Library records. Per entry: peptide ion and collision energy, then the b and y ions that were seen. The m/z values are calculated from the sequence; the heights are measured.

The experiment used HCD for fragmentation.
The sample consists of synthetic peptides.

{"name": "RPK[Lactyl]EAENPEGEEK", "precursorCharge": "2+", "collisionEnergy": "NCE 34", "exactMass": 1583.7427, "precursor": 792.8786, "MZ": [147.113,254.161,276.155,405.198,449.225,454.277,462.219,497.751,562.273,583.320,590.783,591.262,654.357,688.315,783.400,802.358,897.442,1002.437,1123.538,1180.559,1309.602,1428.649,1438.645], "relInt": [300,39,329,59,65,45,544,42,78,56,61,45,81,322,383,56,1000,36,485,211,421,79,282], "label": ["y1","b2","y2","y3","b7²⁺","b3","y4","b8²⁺","b9²⁺","b4","b10²⁺","y5","b5","y6","b6","y7","b7","y9","b9","b10","b11","y12","b12"]}

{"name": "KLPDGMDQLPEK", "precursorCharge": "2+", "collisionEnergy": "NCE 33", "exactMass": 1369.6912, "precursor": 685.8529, "MZ": [147.113,242.186,276.155,373.208,454.266,486.292,565.263,614.351,621.805,729.378,885.413,917.440,998.498,1032.467,1129.519,1224.593,1242.604], "relInt": [313,167,39,577,49,109,671,126,40,82,50,289,51,302,1000,51,47], "label": ["y1","b2","y2","y3","b4","y4","y10²⁺","y5","y11²⁺","y6","b8","y8","b9","y9","y10","b11","y11"]}

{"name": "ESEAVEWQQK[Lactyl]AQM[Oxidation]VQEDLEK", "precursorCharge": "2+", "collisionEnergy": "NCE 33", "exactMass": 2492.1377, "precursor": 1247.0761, "MZ": [147.113,417.162,504.266,633.309,761.368,1206.567], "relInt": [582,604,763,514,620,1000], "label": ["y1","b4","y4","y5","y6","y10"]}

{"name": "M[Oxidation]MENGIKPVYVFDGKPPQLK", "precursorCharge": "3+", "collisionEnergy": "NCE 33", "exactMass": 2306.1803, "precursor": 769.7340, "MZ": [147.113,260.197,279.083,408.126,459.215,485.308,515.290,522.169,582.361,692.274,744.417,767.477,808.464,882.504,1015.060,1029.573,1128.641,1179.554,1278.622,1291.704,1487.826], "relInt": [189,55,152,57,44,104,69,39,1000,69,78,173,39,240,83,336,114,84,41,76,93], "label": ["y1","y2","b2","b3","b8²⁺","y4","y9²⁺","b4","y5","b6","y13²⁺","y7","y14²⁺","y8","y18²⁺","y9","y10","b10","b11","y11","y13"]}

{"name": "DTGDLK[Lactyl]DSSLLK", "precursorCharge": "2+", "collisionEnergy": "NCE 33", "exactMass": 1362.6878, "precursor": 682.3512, "MZ": [147.113,217.082,260.197,274.103,373.281,389.130,460.313,488.290,502.214,547.345,662.372,702.330,862.488,975.572,1090.599,1147.620], "relInt": [486,522,278,181,96,473,129,72,109,382,959,56,1000,440,217,538], "label": ["y1","b2","y2","b3","y3","b4","y4","y8²⁺","b5","y5","y6","b6","y7","y8","y9","y10"]}

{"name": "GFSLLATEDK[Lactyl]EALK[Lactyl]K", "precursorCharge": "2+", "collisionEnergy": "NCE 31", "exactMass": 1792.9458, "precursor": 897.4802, "MZ": [147.113,205.097,292.129,347.229,405.213,460.313,518.297,531.350,567.787,589.334,660.393,690.382,724.369,860.509,975.536,1104.578,1205.626,1276.663,1389.747,1502.831], "relInt": [261,453,916,577,778,449,192,358,63,60,356,123,97,533,457,344,854,1000,288,32], "label": ["y1","b2","b3","y2","b4","y3","b5","y4","b10²⁺","b6","y5","b7","b13²⁺","y6","y7","y8","y9","y10","y11","y12"]}